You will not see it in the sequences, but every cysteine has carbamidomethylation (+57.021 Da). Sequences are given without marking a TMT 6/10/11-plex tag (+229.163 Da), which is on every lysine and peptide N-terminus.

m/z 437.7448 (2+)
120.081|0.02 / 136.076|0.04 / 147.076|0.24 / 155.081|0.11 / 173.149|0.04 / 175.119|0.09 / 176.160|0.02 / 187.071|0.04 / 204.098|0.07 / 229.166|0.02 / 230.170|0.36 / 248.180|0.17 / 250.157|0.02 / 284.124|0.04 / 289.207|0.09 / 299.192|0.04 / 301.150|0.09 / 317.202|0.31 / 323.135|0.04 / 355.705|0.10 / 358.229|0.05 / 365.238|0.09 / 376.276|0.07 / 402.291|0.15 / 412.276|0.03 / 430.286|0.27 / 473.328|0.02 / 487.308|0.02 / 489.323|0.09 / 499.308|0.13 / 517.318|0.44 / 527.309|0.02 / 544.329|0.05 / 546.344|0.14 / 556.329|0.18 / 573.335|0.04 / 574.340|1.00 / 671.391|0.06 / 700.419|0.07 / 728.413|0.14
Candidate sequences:
#1 SLSGPGQ, probability 99%
Molecular formula: C34[13C]4H64N9[15N]O13; Calculated monoisotopic mass: 873.4759 Da; Matched intensity: 80%; Species: Homo sapiens; Observed mass: 873.475 Da
Peak assignments:
120.081|0.02 <unassigned> / 136.076|0.04 <unassigned> / 147.076|0.24 <y1> / 155.081|0.11 <internal-GP> / 173.149|0.04 <unassigned> / 175.119|0.09 <unassigned> / 176.160|0.02 <unassigned> / 187.071|0.04 <y2-NH3> / 204.098|0.07 <y2> / 229.166|0.02 <unassigned> / 230.170|0.36 <intact tag> / 248.180|0.17 <unassigned> / 250.157|0.02 <unassigned> / 284.124|0.04 <y3-NH3> / 289.207|0.09 <a1> / 299.192|0.04 <unassigned> / 301.150|0.09 <y3> / 317.202|0.31 <b1> / 323.135|0.04 <unassigned> / 355.705|0.10 <unassigned> / 358.229|0.05 <unassigned> / 365.238|0.09 <unassigned> / 376.276|0.07 <unassigned> / 402.291|0.15 <a2> / 412.276|0.03 <b2-H2O> / 430.286|0.27 <b2> / 473.328|0.02 <unassigned> / 487.308|0.02 <unassigned> / 489.323|0.09 <a3> / 499.308|0.13 <b3-H2O> / 517.318|0.44 <b3> / 527.309|0.02 <unassigned> / 544.329|0.05 <unassigned> / 546.344|0.14 <a4> / 556.329|0.18 <b4-H2O> / 573.335|0.04 <unassigned> / 574.340|1.00 <b4> / 671.391|0.06 <b5> / 700.419|0.07 <a6> / 728.413|0.14 <b6>

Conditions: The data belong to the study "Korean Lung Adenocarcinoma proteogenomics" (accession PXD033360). Material from Homo sapiens was analysed. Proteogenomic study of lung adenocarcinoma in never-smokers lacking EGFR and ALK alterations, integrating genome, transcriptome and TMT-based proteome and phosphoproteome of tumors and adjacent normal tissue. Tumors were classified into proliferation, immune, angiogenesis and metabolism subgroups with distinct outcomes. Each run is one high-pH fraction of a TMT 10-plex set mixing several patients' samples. Conditions of this sample: material: lung tissue; clinical group: never-smoker lung adenocarcinoma without EGFR or ALK alteration; extract: tryptic peptides, high-pH reversed-phase fraction, global proteome; fraction: 12. Protease: trypsin. Fragmentation by HCD; spectra measured on Q Exactive.